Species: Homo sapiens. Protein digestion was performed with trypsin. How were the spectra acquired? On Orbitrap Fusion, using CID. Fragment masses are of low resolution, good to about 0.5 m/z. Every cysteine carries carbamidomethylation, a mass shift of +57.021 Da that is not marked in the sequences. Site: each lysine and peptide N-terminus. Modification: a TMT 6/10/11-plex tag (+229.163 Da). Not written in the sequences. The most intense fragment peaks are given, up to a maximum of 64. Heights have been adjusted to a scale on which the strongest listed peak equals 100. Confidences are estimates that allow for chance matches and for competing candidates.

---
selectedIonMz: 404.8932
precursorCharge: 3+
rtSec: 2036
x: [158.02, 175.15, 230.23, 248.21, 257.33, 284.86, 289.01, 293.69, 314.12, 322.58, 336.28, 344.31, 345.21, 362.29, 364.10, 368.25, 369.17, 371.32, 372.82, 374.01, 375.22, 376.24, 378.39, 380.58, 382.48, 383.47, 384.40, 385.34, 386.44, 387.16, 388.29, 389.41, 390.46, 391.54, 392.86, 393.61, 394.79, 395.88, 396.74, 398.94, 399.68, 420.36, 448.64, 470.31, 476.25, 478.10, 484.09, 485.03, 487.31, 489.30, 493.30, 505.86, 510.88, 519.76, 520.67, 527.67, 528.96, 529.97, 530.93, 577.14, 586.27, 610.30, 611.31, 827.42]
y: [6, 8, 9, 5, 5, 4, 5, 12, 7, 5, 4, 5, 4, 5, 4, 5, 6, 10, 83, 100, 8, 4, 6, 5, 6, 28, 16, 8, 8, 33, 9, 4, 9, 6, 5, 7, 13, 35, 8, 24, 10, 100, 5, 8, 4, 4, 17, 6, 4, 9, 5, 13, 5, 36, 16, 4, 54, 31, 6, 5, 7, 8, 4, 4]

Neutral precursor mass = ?
Computed: 1211.658 Da. Method: (m/z − 1.00728) × 3.

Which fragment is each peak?
175.15: y1 +R; 374.01: y4 +GAA; 489.30: y5 +D; 586.27: y6 +P; 293.69: y6^2; 827.42: y9 +PSG; 386.44: b1 +R; 420.36: b6^2; 484.09: b8^2 +GA; 519.76: b9^2 +A; 398.94: prec-H2O^3

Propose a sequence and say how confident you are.
RPSGPDGAAR (confidence 99%)